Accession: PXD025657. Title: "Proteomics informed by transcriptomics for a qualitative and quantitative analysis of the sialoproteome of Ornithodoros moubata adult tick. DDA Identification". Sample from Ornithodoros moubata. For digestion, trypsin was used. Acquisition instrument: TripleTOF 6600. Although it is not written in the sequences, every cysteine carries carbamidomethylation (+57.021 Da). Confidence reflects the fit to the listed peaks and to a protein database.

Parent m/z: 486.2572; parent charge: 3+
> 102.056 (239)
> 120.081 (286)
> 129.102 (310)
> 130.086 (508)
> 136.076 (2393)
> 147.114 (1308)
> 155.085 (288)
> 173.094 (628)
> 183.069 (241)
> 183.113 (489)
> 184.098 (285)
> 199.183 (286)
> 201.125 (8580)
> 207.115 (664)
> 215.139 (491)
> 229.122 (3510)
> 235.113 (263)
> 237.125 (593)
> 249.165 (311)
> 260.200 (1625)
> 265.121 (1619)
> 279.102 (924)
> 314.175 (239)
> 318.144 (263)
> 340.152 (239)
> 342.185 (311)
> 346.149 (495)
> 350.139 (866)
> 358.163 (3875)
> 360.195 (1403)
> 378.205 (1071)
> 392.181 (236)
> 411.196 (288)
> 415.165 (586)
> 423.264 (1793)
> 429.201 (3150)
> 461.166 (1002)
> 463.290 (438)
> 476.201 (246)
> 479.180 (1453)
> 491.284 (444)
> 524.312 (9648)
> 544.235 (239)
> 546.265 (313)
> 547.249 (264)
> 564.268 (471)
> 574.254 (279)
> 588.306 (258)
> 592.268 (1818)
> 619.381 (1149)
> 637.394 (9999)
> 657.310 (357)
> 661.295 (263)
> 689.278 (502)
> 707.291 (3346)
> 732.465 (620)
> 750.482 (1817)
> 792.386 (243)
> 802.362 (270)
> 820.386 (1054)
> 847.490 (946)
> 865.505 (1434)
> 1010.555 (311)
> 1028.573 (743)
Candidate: DLEAYDILTYIK
Confidence: 99%
Mass error: +0.0 ppm; Intensity explained: 89%; Source protein: Vitellogenin-1 (A0A1Z5LIL2); Position in protein: 83-94; Species: Ornithodoros moubata; Residues the ladder does not order: D1-L2
Labelled peaks: E immonium at 102.056, y1-H2O at 129.102, y1-NH3 at 130.086, Y immonium at 136.076, y1 at 147.114, a2 at 201.125, LT internal at 215.139, b2 at 229.122, TY-CO internal at 237.125, y2 at 260.200, TY internal at 265.121, YD internal at 279.102, LEA internal at 314.175, b3-H2O at 340.152, AYD internal at 350.139, b3 at 358.163, LTY-H2O internal at 360.195, LTY internal at 378.205, YDI internal at 392.181, b4-H2O at 411.196, y3 at 423.264, b4 at 429.201, EAYD internal at 479.180, y4 at 524.312, a5 at 564.268, b5-H2O at 574.254, b5 at 592.268, y5-H2O at 619.381, y5 at 637.394, b6-H2O at 689.278, b6 at 707.291, y6-H2O at 732.465, y6 at 750.482, a7 at 792.386, b7-H2O at 802.362, b7 at 820.386, y7-H2O at 847.490, y7 at 865.505, y8-H2O at 1010.555, y8 at 1028.573